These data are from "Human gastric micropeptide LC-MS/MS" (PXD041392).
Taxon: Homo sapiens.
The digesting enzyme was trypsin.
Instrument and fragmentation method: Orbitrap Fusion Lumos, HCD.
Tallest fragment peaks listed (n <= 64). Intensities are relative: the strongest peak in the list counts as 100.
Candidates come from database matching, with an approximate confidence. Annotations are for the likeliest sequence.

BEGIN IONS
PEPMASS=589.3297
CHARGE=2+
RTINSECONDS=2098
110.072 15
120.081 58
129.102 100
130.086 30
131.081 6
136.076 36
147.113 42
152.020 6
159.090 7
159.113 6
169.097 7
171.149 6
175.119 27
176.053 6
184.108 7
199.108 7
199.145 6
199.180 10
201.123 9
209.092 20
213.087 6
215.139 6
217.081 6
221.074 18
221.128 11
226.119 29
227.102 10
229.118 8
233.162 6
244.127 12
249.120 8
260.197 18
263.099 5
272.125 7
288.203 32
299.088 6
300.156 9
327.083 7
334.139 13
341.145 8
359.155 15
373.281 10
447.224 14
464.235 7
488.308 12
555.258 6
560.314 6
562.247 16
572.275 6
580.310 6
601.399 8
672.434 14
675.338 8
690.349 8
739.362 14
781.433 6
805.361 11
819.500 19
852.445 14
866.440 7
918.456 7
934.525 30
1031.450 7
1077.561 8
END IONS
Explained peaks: y(1) (147.113) | y(2) (260.197) | y(3) (373.281) | y(4) (488.308) | y(5) (601.399) | y(6) (672.434) | y(7) (819.500) | y(8) (934.525) | b(2) (244.127) | b(3) (359.155) | b(6) (690.349) | b(7) (805.361) | b(8) (918.456) | y(1)-H2O (129.102) | y(1)-NH3 (130.086) | b(2)-H2O (226.119) | b(2)-NH3 (227.102) | b(3)-H2O (341.145) | precursor-H2O++ (580.310) | internal AID (300.156) | internal DFA (334.139) | internal DFAI (447.224) | Imm-F (120.081)
Best match: DKDFAIDIIK
Probability correct: 99%
Mods: none | Formula: C54H88N12O17 | Protein: Inorganic pyrophosphatase (PPA1, Q15181) | Residues: 212-221 | Organism: Homo sapiens